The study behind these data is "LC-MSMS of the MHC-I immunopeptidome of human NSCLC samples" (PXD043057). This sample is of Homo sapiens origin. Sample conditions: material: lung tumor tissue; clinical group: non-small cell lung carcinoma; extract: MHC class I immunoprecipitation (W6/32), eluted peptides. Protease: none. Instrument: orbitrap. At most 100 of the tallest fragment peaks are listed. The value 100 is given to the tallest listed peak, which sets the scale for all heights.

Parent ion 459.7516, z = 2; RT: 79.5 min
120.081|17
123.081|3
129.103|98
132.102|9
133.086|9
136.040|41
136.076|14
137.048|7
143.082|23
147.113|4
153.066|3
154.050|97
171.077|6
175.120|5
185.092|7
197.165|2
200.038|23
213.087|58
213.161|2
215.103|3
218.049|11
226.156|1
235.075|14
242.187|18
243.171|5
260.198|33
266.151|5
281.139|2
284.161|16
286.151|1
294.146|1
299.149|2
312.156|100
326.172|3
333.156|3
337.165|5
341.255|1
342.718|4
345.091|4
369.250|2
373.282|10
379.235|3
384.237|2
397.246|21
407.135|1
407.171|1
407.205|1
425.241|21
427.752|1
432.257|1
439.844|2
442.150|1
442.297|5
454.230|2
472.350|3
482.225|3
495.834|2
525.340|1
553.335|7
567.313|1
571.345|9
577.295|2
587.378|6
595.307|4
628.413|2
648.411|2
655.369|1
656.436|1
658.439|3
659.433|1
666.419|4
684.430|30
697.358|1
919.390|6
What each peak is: 132.102 y_1, 260.198 y_2, 373.282 y_3, 472.350 y_4, 587.378 y_5, 684.430 y_6, 342.718 y_6(2+), 235.075 b_2, 242.187 y_2-H2O, 243.171 y_2-NH3, 666.419 y_6-H2O, 171.077 b_2-CH4SO, 482.225 b_5-CH4SO, 595.307 b_6-CH4SO, 427.752 prec-CH4SO(2+)
First choice: SM[Oxidation]PDVLKI (prob. 90%)
Modifications: oxidation on M2 | Monoisotopic mass: 917.4892 Da | Precursor error: -0.6 ppm | Intensity explained: 18% | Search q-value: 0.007 | Protein match: Protein TASOR (TASOR, Q9UK61) | Residues: 520-527 | Taxon: Homo sapiens | Order taken from the database: S1-M2